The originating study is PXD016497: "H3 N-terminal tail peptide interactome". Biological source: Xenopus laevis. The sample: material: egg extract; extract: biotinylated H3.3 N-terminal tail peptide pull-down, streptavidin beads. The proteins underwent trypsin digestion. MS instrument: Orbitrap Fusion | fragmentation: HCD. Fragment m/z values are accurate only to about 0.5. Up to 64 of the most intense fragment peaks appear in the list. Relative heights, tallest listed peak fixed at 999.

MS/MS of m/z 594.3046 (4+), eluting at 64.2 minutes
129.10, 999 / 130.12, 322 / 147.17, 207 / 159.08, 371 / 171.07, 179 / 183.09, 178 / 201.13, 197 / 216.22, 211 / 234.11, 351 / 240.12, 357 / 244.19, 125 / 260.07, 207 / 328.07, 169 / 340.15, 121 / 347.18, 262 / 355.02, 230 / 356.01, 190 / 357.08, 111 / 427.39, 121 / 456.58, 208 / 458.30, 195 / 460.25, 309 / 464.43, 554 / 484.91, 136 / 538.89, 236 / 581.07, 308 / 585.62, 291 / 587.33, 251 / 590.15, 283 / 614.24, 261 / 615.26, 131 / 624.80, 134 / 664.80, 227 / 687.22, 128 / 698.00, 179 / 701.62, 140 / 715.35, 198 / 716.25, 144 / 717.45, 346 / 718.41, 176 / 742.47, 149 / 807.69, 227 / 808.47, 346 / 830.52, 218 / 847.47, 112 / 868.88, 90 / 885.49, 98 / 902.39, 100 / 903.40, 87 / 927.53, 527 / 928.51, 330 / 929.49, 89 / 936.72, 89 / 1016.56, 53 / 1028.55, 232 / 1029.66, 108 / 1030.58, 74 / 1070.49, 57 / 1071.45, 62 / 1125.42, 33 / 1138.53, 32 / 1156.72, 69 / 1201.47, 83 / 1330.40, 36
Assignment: QSTWEKPDDMKTPIEQLLSK
ID confidence: very high, 99%
Other candidates: none
Mods: none
Molecular formula: C104H168N26O35S
Monoisotopic mass: 2373.1886 Da
Share of listed intensity explained: 46%
Cleavages seen: 10 of 19
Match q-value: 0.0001
Order not shown by the fragments: Q1-W4, E5-M10, E15-Q16
Ions assigned: 147.17 y_1, 234.11 y_2, 347.18 y_3, 460.25 y_4, 717.45 y_6, 830.52 y_7, 927.53 y_8, 464.43 y_8++, 1028.55 y_9, 1156.72 y_10, 936.72 y_16++, 624.80 y_16+++, 129.10 y_1-H2O, 1138.53 y_10-H2O, 614.24 b_5-H2O, 1070.49 b_9-NH3, 1201.47 b_10-NH3, 664.80 b_11-H2O++, 715.35 b_12-H2O++, 159.08 W immonium, 718.41 y_6 13C, 928.51 y_8 13C